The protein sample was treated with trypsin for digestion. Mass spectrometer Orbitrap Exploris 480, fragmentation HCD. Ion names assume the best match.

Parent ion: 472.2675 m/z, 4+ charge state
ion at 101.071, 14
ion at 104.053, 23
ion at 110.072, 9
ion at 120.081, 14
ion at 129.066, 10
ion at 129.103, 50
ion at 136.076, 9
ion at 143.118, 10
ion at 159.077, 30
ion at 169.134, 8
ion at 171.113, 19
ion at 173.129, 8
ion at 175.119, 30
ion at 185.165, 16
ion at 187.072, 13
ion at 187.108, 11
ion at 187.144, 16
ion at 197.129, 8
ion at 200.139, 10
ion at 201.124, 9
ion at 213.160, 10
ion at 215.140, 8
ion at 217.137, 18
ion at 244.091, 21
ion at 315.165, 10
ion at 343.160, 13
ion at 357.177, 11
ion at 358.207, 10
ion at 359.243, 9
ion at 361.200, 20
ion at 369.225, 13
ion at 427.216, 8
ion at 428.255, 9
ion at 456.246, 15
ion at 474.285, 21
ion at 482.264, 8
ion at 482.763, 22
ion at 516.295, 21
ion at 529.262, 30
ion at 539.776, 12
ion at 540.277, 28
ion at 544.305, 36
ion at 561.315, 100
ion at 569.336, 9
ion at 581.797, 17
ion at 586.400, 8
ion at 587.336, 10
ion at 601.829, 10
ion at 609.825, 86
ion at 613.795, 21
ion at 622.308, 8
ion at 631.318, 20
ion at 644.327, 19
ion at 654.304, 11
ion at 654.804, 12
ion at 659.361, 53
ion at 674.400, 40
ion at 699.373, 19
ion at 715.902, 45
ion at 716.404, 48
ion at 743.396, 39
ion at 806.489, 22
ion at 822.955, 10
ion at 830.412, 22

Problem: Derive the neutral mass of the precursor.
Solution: The m/z less the proton mass (1.00728), all multiplied by 4, is 1885.041 Da.

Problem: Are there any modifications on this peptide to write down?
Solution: None.

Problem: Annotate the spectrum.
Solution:
175.119,y1 +R
586.400,y5
806.489,y7 +GY
544.305,y10(2+) +GSH
609.825,y11(2+) +M
659.361,y12(2+) +V
715.902,y13(2+) +L
822.955,y15(2+) +DV
171.113,b2 +LG
357.177,b4 +AD
456.246,b5 +V
569.336,b6 +L
200.139,y3-NH3(2+)
143.118,a2
244.091,int GAD
343.160,int GADV
104.053,Imm-M
110.072,Imm-H
136.076,Imm-Y
716.404,y13(2+) isotope

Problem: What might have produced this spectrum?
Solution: LGADVLVMGSHGYGLIKR (probable)

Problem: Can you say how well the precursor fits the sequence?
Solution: The m/z calculates to 472.2634, so the error is +8.7 ppm.

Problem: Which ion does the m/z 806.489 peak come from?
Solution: m/z 806.489, ion y7, the last 7 residues (GYGLIKR), charge 1+.

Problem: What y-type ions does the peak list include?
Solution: y1, y5, y7, y10, y11, y12, y13 and y15.